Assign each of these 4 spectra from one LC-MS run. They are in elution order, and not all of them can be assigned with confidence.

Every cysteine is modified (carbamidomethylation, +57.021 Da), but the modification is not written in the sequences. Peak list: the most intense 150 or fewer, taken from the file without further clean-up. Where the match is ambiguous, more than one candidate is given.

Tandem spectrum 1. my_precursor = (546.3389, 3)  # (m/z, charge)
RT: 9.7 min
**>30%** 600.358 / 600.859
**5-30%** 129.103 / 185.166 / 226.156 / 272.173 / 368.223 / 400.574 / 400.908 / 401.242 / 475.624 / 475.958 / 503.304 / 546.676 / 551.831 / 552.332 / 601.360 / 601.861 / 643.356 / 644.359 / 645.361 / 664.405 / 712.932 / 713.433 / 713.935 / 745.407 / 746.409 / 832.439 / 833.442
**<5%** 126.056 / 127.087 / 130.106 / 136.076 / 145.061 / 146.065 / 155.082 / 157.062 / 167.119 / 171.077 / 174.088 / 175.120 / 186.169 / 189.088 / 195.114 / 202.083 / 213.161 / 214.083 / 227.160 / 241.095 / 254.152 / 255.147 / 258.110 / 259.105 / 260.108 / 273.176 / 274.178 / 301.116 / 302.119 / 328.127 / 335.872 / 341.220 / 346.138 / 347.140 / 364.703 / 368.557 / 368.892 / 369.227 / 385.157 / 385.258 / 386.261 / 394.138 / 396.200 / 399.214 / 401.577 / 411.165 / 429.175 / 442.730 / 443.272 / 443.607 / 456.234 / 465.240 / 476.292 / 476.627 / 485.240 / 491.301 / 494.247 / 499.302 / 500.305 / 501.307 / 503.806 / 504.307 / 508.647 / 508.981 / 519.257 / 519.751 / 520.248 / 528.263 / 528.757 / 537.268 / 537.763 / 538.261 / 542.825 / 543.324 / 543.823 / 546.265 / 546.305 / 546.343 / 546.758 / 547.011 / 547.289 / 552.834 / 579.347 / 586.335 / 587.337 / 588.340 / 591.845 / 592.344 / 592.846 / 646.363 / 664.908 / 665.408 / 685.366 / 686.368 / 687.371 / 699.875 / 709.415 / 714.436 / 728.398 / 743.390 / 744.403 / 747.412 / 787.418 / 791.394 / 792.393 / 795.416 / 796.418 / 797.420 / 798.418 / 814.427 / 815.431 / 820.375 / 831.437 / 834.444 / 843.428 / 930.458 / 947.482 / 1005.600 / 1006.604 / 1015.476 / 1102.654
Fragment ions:
272.173	y2 +RP
709.415	y6
1005.600	y9 +PAK
503.304	y9^2+
1102.654	y10 +P
551.831	y10^2+
600.358	y11^2+ +P
664.405	y12^2+ +K
443.272	y12^3+
712.932	y13^2+ +P
475.624	y13^3+
508.647	y14^3+ +V
213.161	b2 +LV
255.147	y2-17
542.825	y10-18^2+
591.845	y11-17^2+
185.166	a2
546.343	p^3+
167.119	PP-28 internal
195.114	PP internal
226.156	PK internal
491.301	PPPAK internal
186.169	a2 iso1
227.160	PK internal iso1
443.607	y12^3+ iso1
475.958	y13^3+ iso1
476.292	y13^3+ iso2
476.627	y13^3+ iso3
503.806	y9^2+ iso1
504.307	y9^2+ iso2
508.981	y14^3+ iso1
543.324	y10-18^2+ iso1
543.823	y10-18^2+ iso2
546.676	p^3+ iso1
547.011	p^3+ iso2
552.332	y10^2+ iso1
552.834	y10^2+ iso2
592.344	y11-17^2+ iso1
592.846	y11-17^2+ iso2
600.859	y11^2+ iso1
601.360	y11^2+ iso2
601.861	y11^2+ iso3
664.908	y12^2+ iso1
665.408	y12^2+ iso2
713.433	y13^2+ iso1
713.935	y13^2+ iso2
714.436	y13^2+ iso3
1006.604	y9 iso1
Putative peptide: LVPKPPPAKPSRPRP
Confidence in the match: 99%
Mods: none
Bond coverage: 8 of 14
Observed mass: 1635.995 Da
Peptide ends: one end was not made by the enzyme

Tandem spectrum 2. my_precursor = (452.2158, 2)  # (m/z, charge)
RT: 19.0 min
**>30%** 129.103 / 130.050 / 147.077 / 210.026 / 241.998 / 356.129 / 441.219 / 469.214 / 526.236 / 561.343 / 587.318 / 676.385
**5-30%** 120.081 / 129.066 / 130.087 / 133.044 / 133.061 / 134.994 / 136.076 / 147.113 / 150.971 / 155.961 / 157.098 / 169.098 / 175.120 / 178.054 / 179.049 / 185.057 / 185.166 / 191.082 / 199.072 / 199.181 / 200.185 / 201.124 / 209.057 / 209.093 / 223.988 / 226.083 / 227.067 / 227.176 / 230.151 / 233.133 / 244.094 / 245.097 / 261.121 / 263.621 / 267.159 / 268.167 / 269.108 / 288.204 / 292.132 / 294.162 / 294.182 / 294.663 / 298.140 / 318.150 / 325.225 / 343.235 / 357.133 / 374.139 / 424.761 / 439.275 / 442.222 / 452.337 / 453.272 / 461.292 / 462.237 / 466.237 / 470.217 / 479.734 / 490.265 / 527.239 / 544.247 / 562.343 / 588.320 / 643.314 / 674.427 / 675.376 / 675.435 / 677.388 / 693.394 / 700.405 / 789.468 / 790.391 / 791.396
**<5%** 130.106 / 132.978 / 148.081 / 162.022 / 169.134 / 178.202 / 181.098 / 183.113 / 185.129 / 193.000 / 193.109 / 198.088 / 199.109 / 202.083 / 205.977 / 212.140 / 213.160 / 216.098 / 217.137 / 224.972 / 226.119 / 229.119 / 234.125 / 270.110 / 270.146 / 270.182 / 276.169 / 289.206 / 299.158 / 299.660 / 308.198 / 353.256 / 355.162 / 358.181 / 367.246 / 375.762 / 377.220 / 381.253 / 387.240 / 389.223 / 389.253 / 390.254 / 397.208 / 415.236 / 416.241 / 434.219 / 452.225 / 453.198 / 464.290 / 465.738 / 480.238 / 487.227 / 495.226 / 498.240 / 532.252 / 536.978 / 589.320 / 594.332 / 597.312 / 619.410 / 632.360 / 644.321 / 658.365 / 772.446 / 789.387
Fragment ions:
147.077	y1 +Q
261.121	y2 +N
374.139	b3 +EPM(ox)
487.227	b4 +I
544.247	b5 +G
643.314	b6 +V
129.066	y1-18
130.050	y1-17
244.094	y2-17
209.093	b2-18
356.129	b3-18
469.214	b4-18
526.236	b5-18
199.109	a2
270.182	IGV internal
318.150	M(ox)IG internal
358.181	PM(ox)I internal
148.081	y1 iso1
245.097	y2-17 iso1
357.133	b3-18 iso1
470.217	b4-18 iso1
527.239	b5-18 iso1
644.321	b6 iso1
Putative peptide: EPM(ox)IGVNQ
Confidence in the match: 99%
Mods: oxidation on M3
Bond coverage: 5 of 7
Observed mass: 902.417 Da
Peptide ends: one end was not made by the enzyme

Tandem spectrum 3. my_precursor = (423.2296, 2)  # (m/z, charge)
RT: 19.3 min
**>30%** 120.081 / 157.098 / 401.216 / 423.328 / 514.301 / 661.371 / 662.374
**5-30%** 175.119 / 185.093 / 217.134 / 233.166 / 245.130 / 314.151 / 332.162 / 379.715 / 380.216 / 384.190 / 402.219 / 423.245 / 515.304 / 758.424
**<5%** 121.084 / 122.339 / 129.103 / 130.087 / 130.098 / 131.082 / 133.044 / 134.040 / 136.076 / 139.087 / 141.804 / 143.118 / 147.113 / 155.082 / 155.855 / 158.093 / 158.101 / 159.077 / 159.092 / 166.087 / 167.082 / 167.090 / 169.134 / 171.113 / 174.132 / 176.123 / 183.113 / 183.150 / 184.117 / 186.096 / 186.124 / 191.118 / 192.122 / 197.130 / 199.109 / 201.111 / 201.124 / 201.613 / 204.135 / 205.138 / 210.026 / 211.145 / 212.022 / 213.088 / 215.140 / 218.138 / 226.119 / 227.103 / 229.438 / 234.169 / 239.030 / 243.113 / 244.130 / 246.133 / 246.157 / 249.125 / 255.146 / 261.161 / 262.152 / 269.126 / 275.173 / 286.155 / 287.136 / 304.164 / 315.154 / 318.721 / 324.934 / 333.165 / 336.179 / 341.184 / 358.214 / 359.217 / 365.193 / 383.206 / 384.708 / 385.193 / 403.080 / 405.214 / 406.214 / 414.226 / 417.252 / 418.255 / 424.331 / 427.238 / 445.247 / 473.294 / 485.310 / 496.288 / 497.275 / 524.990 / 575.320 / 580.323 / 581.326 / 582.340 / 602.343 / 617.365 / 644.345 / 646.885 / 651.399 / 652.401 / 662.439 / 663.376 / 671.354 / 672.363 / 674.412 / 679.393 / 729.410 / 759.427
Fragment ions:
175.119	y1 +R
304.164	y2 +E
401.216	y3 +P
514.301	y4 +I
661.371	y5 +F
758.424	y6 +P
379.715	y6^2+
185.093	b2 +SP
332.162	b3 +F
445.247	b4 +I
158.093	y1-17
286.155	y2-18
287.136	y2-17
383.206	y3-18
384.190	y3-17
496.288	y4-18
497.275	y4-17
644.345	y5-17
167.082	b2-18
314.151	b3-18
427.238	b4-18
157.098	a2
417.252	a4
414.226	p-18^2+
183.150	IP-28 internal
199.109	PE-28 internal
211.145	IP internal
217.134	PF-28 internal
227.103	PE internal
233.166	FI-28 internal
245.130	PF internal
261.161	FI internal
358.214	PFI internal
120.081	imm(F)
121.084	imm(F) iso1
158.101	a2 iso1
176.123	y1 iso1
186.096	b2 iso1
218.138	PF-28 internal iso1
234.169	FI-28 internal iso1
246.133	PF internal iso1
315.154	b3-18 iso1
333.165	b3 iso1
359.217	PFI internal iso1
380.216	y6^2+ iso1
385.193	y3-17 iso1
402.219	y3 iso1
418.255	a4 iso1
515.304	y4 iso1
662.374	y5 iso1
663.376	y5 iso2
759.427	y6 iso1
Putative peptide: SPFIPER
Confidence in the match: 99%
Mods: none
Bond coverage: 6 of 6
Observed mass: 844.445 Da
Peptide ends: one end was not made by the enzyme

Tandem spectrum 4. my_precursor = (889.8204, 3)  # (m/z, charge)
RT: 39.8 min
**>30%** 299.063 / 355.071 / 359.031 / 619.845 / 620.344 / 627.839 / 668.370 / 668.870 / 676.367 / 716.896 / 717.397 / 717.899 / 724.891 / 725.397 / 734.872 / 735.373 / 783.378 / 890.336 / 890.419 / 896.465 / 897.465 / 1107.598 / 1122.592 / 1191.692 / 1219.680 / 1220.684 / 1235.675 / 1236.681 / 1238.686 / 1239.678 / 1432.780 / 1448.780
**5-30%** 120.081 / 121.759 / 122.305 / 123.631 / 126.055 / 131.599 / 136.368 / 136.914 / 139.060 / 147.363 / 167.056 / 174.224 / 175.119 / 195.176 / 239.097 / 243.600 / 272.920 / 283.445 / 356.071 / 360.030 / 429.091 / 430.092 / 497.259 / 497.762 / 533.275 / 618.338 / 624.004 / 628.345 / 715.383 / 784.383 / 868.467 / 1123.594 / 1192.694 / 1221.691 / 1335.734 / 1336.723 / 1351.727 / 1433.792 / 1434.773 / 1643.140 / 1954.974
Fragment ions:
175.119	y1 +R
533.275	y5
1238.686	y12
619.845	y12^2+
1335.734	y13 +P
668.370	y13^2+
1432.780	y14 +P
716.896	y14^2+
783.378	b7
896.465	b8 +L
1122.592	b10 +P(ox)L
1235.675	b11 +L
618.338	b11^2+
715.383	b13^2+ +PP
868.467	a8
620.344	y12^2+ iso1
668.870	y13^2+ iso1
717.397	y14^2+ iso1
717.899	y14^2+ iso2
784.383	b7 iso1
897.465	b8 iso1
1123.594	b10 iso1
1236.681	b11 iso1
1433.792	y14 iso1
Putative peptide: RNPNATELP(ox)LLPPPPSLPTIGAETR
Confidence in the match: 35%
Observed mass: 2666.439 Da

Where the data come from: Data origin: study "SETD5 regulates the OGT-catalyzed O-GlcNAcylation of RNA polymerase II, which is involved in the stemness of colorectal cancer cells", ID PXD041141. The sample was sourced from Homo sapiens. Conditions of this sample: strain: HEK293T; material: cells, anti-FLAG immunoprecipitate (SETD5 gel band); genotype: Flag-SETD5 and OGT overexpression; treatment: Thiamet-G (OGA inhibitor); extract: anti-FLAG immunoprecipitation, in-gel tryptic digest. Peptides were generated by digestion with trypsin. Mass spectrometer Orbitrap Fusion Lumos, fragmentation HCD.